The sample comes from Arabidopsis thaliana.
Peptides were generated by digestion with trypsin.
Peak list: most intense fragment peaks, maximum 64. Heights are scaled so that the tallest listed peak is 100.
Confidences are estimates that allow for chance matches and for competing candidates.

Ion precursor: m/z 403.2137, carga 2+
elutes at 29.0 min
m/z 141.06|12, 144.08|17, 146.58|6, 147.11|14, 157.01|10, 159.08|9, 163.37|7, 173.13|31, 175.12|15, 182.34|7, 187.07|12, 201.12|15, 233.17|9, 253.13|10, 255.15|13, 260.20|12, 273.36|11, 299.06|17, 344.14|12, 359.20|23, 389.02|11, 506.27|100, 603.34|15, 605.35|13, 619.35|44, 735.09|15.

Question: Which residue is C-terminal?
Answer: Arginine [R].

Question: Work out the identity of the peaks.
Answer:
506.27 y4
619.35 y5
359.20 y3
175.12 y1
187.07 b2
159.08 a2

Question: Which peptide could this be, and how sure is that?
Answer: GELFPSR
Est. probability: 90%

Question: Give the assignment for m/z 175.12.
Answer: The peak at m/z 175.12 is assigned to y1, which represents the last residue (R), charge 1+.

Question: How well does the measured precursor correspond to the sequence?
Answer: Error -0.2 ppm vs. calculated m/z 403.2138.

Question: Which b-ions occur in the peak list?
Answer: b2.

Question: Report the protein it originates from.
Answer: Probable beta-1,3-galactosyltransferase 3 (B3GALT3, Q9ZV71), residues 7 to 13; it is shared, with other genes numbering 2.